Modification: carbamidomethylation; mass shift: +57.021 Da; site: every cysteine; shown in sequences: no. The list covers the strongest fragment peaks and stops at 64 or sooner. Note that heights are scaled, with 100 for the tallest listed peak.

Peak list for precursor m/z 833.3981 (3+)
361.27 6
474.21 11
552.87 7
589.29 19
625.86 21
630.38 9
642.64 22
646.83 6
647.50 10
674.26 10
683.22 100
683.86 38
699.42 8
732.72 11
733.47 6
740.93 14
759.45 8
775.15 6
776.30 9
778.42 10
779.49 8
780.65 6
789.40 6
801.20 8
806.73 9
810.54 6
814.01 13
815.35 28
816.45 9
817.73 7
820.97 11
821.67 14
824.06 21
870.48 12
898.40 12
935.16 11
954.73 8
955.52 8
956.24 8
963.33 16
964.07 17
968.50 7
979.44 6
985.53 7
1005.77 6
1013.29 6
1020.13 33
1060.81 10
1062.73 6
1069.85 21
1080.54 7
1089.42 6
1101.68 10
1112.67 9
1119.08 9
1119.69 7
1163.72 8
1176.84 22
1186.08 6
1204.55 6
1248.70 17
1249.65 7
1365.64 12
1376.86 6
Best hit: RDSDDATHSHQFTQIEGLVVDK [very strong]
Elemental formula: C105H164N32O39 | Theoretical neutral mass: 2497.1833 Da | Precursor neutral mass: 2497.172 Da
What each peak is: 361.27 (y3); 474.21 (b4); 589.29 (b5); 625.86 (b11^2); 630.38 (y6); 699.42 (b12^2); 759.45 (y7); 801.20 (y14^2); 814.01 (b14^2); 870.48 (b15^2 or a8); 898.40 (b8); 935.16 (b16^2); 955.52 (y17^2); 963.33 (b17^2); 968.50 (b9-NH3); 985.53 (b9); 1013.29 (y18^2); 1020.13 (b18^2); 1069.85 (b19^2); 1101.68 (y10); 1119.08 (b20^2); 1176.84 (b21^2); 1248.70 (y11); 1249.65 (y11 iso1); 1376.86 (y12)

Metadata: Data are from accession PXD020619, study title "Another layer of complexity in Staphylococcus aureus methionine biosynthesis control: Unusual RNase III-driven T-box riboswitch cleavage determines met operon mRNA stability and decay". Sample origin: Staphylococcus aureus subsp. aureus str. Newman. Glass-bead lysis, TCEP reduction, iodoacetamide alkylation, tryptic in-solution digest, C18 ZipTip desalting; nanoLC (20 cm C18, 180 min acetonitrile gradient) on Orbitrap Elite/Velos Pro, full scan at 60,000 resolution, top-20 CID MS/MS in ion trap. Sample conditions: strain: Newman; material: cells; medium: chemically defined medium without methionine; treatment: methionine addition after methionine deprivation; dose: 10 mM methionine; time: 240 min after methionine addition; method: Orbitrap Elite, label-free. The sample was digested using trypsin. Which fragmentation method? CID. Fragments were measured at unit resolution, so match them within 0.5 m/z.